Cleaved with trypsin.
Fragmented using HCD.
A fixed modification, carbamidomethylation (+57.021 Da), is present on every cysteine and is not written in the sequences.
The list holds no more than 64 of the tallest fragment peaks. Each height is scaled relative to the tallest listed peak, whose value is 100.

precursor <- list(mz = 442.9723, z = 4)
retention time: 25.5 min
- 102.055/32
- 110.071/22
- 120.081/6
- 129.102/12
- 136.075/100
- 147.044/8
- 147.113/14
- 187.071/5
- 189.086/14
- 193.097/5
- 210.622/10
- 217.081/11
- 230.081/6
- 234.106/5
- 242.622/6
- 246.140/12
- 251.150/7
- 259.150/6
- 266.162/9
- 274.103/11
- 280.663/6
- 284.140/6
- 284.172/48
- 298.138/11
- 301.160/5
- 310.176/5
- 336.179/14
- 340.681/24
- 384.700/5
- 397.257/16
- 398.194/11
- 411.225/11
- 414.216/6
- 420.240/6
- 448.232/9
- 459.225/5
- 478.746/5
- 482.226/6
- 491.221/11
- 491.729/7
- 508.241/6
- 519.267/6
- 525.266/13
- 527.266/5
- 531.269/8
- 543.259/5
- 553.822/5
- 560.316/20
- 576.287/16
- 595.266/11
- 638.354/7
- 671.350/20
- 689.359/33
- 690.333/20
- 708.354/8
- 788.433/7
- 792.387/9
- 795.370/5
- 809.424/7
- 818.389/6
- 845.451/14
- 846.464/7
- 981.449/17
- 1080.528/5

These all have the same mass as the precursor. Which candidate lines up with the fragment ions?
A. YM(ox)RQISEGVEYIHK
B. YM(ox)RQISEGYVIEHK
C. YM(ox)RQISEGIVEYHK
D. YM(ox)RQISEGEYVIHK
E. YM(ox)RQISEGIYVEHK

Option: A; peptide: YM(ox)RQISEGVEYIHK.

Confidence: 99%
Annotation: imm. E = 102.06, imm. H = 110.07, y1-18 = 129.10, imm. Y = 136.08, y1 = 147.11, EG internal = 187.07, SE-28 internal = 189.09, SE internal = 217.08, b3(2+) = 234.11, IH internal = 251.15, y2-18 = 266.16, SEG internal = 274.10, y4(2+) = 280.66, y2 = 284.17, b4(2+) = 298.14, y5-18(2+) = 336.18, y3 = 397.26, b6(2+) = 398.19, y7-18(2+) = 414.22, y8-18(2+) = 478.75, b8-18(2+) = 482.23, b8(2+) = 491.22, y9(2+) = 531.27, EYIH internal = 543.26, y4 = 560.32, b4 = 595.27, y5-18 = 671.35, y5 = 689.36, b5-18 = 690.33, b5 = 708.35, y6 = 788.43, b6 = 795.37, y7 = 845.45, b8 = 981.45, b9 = 1080.53